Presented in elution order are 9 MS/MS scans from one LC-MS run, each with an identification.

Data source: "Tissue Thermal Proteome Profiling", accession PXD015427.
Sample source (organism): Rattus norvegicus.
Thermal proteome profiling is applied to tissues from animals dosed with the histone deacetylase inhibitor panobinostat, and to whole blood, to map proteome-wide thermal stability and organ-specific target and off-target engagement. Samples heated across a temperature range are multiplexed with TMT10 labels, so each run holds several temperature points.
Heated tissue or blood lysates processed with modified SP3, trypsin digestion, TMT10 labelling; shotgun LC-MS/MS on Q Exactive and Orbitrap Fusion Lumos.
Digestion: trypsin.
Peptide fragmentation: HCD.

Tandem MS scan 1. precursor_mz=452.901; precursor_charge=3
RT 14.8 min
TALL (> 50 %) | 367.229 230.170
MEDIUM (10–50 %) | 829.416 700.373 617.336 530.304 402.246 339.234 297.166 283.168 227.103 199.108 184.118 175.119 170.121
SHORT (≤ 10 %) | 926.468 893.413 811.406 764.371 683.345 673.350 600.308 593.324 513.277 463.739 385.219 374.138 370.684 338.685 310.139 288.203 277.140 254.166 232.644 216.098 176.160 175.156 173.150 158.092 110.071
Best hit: [TMT6plex]-HPEM[Oxidation]SQNLR
Match probability: 99%
Peak annotations: 110.071 = immonium H, 158.092 = y1-NH3, 175.119 = y1, 184.118 = b1^2+, 199.108 = int PE-CO, 216.098 = int SQ, 227.103 = int PE, 230.170 = tag ion, 232.644 = b2^2+, 288.203 = y2, 297.166 = b3^2+, 339.234 = a1, 367.229 = b1, 370.684 = b4^2+, 374.138 = int PEM[Oxidation], 385.219 = y3-NH3, 402.246 = y3, 513.277 = y4-NH3, 530.304 = y4, 593.324 = b3, 600.308 = y5-NH3, 617.336 = y5, 700.373 = y6-CH4SO, 764.371 = y6, 829.416 = y7-CH4SO, 893.413 = y7, 926.468 = y8-CH4SO

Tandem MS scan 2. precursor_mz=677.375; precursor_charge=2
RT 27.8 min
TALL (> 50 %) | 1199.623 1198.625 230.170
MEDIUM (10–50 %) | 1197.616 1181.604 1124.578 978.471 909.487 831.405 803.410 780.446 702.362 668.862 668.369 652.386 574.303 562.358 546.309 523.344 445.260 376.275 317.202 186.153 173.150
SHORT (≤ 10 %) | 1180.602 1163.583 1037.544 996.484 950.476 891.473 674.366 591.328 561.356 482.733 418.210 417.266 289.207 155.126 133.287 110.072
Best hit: [TMT6plex]-SQEQEFK[TMT6plex]
Match probability: 99%
Peak annotations: 230.170 = tag ion, 289.207 = a1, 317.202 = b1, 376.275 = y1, 417.266 = a2, 445.260 = b2, 523.344 = y2, 546.309 = a3, 574.303 = b3, 652.386 = y3, 668.369 = precursor-H2O^2+, 668.862 = precursor-NH3^2+, 674.366 = a4, 702.362 = b4, 780.446 = y4, 803.410 = a5, 831.405 = b5, 891.473 = y5-H2O, 909.487 = y5, 950.476 = a6, 978.471 = b6, 1037.544 = y6

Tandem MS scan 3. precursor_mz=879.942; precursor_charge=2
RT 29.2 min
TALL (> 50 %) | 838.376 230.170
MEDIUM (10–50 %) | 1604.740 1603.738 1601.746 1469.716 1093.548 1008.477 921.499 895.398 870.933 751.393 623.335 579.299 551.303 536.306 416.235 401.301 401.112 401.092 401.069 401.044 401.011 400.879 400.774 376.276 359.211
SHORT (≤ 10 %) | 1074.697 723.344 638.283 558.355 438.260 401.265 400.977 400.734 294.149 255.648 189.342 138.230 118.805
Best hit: [TMT6plex]-EGYSGDGIQSC[Carbamidomethyl]K[TMT6plex]
Match probability: 99%
Peak annotations: 230.170 = tag ion, 359.211 = b1, 376.276 = y1, 416.235 = b2, 536.306 = y2, 551.303 = a3, 579.299 = b3, 623.335 = y3, 723.344 = b5, 751.393 = y4, 838.376 = b6, 870.933 = precursor-H2O^2+, 895.398 = b7, 921.499 = y6, 1008.477 = b8, 1093.548 = y8

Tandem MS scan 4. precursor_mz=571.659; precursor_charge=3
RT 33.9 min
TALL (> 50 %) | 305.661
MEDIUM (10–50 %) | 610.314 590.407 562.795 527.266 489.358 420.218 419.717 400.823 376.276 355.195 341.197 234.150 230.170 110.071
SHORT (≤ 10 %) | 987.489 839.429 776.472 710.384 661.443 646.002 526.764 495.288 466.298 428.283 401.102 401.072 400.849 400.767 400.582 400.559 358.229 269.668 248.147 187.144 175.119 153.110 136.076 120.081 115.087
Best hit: [TMT6plex]-QHDVEVDATLK[TMT6plex]
Match probability: 99%
Peak annotations: 110.071 = immonium H, 230.170 = tag ion, 248.147 = b2^2+, 305.661 = b3^2+, 355.195 = b4^2+, 358.229 = b1, 376.276 = y1, 419.717 = b5^2+, 420.218 = b5^2+ isotope, 489.358 = y2, 495.288 = b2, 526.764 = b7^2+, 590.407 = y3, 610.314 = b3, 661.443 = y4, 776.472 = y5

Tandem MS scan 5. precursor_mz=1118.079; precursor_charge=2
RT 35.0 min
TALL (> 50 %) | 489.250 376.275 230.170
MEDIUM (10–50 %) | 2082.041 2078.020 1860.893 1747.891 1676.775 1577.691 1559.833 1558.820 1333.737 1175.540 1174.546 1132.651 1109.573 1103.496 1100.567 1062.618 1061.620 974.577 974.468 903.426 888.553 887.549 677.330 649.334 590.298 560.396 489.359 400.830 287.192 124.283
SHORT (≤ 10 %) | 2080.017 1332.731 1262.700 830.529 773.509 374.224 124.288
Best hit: [TMT6plex]-GSDTSPEAEASSGGGGVALK[TMT6plex]
Match probability: 99%
Peak annotations: 230.170 = tag ion, 287.192 = b1, 374.224 = b2, 376.275 = y1, 489.250 = b3, 489.359 = y2, 560.396 = y3, 590.298 = b4, 649.334 = a5, 677.330 = b5, 773.509 = y6, 830.529 = y7, 887.549 = y8, 888.553 = y8 isotope, 903.426 = b7, 974.468 = b8, 974.577 = y9, 1061.620 = y10, 1062.618 = y10 isotope, 1103.496 = b9, 1109.573 = precursor-NH3^2+, 1132.651 = y11, 1174.546 = b10, 1175.540 = b10 isotope, 1332.731 = y13, 1333.737 = y13 isotope, 1558.820 = y15

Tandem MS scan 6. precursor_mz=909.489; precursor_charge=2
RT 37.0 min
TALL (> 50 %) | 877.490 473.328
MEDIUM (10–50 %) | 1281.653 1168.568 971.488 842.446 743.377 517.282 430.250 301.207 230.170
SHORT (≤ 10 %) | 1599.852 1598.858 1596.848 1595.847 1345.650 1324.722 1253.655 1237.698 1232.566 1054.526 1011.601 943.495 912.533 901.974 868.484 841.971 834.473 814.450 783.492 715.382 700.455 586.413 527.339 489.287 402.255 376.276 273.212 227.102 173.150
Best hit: [TMT6plex]-AESPEVEM[Oxidation]NLPK[TMT6plex]
Match probability: 99%
Peak annotations: 227.102 = int PE, 230.170 = tag ion, 273.212 = a1, 301.207 = b1, 376.276 = y1, 402.255 = a2, 430.250 = b2, 473.328 = y2, 489.287 = a3, 517.282 = b3, 586.413 = y3, 700.455 = y4, 715.382 = a5, 743.377 = b5, 783.492 = y5-CH4SO, 814.450 = a6, 842.446 = b6, 877.490 = precursor-CH4SO^2+, 912.533 = y6-CH4SO, 943.495 = a7, 971.488 = b7, 1011.601 = y7-CH4SO, 1054.526 = b8-CH4SO, 1168.568 = b9-CH4SO, 1232.566 = b9, 1237.698 = y9-CH4SO, 1281.653 = b10-CH4SO, 1324.722 = y10-CH4SO, 1345.650 = b10

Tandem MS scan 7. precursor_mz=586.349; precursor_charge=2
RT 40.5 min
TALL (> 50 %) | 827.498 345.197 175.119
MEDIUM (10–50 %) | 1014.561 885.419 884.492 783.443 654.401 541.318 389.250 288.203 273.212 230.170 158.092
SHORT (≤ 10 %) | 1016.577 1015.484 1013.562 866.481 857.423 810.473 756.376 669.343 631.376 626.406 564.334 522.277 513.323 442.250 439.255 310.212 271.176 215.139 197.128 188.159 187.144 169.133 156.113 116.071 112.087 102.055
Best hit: [TMT6plex]-DPVIETIR
Match probability: 99%
Peak annotations: 102.055 = immonium E, 112.087 = immonium R-NH3, 158.092 = y1-NH3, 169.133 = int PV-CO, 175.119 = y1, 187.144 = int TI-CO, 197.128 = int PV, 215.139 = int TI, 230.170 = tag ion, 271.176 = y2-NH3, 288.203 = y2, 310.212 = int PVI, 345.197 = b1, 389.250 = y3, 439.255 = int PVIE, 442.250 = b2, 513.323 = a3, 541.318 = b3, 626.406 = a4, 631.376 = y5, 654.401 = b4, 783.443 = b5, 810.473 = y7-NH3, 827.498 = y7, 866.481 = b6-H2O, 884.492 = b6

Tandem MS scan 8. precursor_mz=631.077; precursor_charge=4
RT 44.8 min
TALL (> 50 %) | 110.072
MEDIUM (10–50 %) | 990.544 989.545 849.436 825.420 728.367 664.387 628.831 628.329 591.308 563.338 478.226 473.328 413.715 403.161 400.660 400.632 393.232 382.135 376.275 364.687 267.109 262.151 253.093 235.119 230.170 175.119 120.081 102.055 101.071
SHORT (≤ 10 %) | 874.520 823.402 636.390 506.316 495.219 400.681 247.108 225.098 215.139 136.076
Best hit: [TMT6plex]-YLGTPLDHELAQEPHLSESR
Match probability: 99%
Peak annotations: 101.071 = immonium Q, 102.055 = immonium E, 110.072 = immonium H, 136.076 = immonium Y, 175.119 = y1, 225.098 = int DH-CO, 230.170 = tag ion, 235.119 = int PH, 253.093 = int DH, 262.151 = y2, 267.109 = int HE, 364.687 = y6^2+, 382.135 = int DHE, 393.232 = b1, 478.226 = y4, 495.219 = int LDHE, 506.316 = b2, 563.338 = b3, 591.308 = y5, 628.329 = b9^2+, 628.831 = b9^2+ isotope, 636.390 = a4, 664.387 = b4, 728.367 = y6, 825.420 = y7, 874.520 = b6, 989.545 = b7, 990.544 = b7 isotope

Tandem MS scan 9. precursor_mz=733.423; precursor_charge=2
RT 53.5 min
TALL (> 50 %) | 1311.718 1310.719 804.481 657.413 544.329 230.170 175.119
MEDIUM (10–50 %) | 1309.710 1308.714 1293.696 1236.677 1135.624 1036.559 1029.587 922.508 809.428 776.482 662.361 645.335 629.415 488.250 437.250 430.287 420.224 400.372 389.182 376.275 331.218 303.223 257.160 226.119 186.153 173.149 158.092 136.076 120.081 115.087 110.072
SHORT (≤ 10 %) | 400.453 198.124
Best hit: [TMT6plex]-TVNLFPQYVR
Match probability: 99%
Peak annotations: 120.081 = immonium F, 136.076 = immonium Y, 158.092 = y1-NH3, 175.119 = y1, 198.124 = int PQ-CO, 226.119 = int PQ, 230.170 = tag ion, 257.160 = y2-NH3, 303.223 = a1, 331.218 = b1, 389.182 = int PQY, 420.224 = y3-NH3, 430.287 = b2, 437.250 = y3, 488.250 = int PQYV, 544.329 = b3, 629.415 = a4, 645.335 = y5-NH3, 657.413 = b4, 662.361 = y5, 776.482 = a5, 804.481 = b5, 809.428 = y6, 922.508 = y7, 1029.587 = b7, 1036.559 = y8, 1135.624 = y9